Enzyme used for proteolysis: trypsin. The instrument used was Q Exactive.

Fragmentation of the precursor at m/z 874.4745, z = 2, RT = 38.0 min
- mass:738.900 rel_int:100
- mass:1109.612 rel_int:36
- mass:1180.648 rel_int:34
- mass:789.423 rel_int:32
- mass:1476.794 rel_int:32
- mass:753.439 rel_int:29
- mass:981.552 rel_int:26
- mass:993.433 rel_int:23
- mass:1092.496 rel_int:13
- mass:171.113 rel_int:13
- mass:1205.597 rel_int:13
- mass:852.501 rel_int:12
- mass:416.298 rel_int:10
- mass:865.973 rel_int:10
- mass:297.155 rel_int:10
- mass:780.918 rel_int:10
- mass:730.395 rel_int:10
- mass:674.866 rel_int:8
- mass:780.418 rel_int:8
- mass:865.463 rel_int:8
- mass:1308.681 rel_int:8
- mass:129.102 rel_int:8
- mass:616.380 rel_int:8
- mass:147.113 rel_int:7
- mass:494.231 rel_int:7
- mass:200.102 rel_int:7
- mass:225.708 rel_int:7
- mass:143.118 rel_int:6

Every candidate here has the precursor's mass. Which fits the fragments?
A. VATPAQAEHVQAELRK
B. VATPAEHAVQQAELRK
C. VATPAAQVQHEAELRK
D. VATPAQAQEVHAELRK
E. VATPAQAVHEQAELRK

D, peptide VATPAQAQEVHAELRK. Matching the b and y ions to the spectrum gives 10 for A, 8 for B, 9 for C, 13 for D and 10 for E.

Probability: 0.99
Identified fragments:
  129.102 y1-18
  143.118 a2
  147.113 y1
  171.113 b2
  200.102 int. AQ
  297.155 int. PAQ
  416.298 y3
  616.380 y5
  730.395 y13-17(2+)
  738.900 y13(2+)
  753.439 y6
  780.418 y14-18(2+)
  780.918 y14-17(2+)
  789.423 y14(2+)
  852.501 y7
  865.463 parent-18(2+)
  865.973 parent-17(2+)
  981.552 y8
  1109.612 y9
  1180.648 y10
  1308.681 y11
  1476.794 y13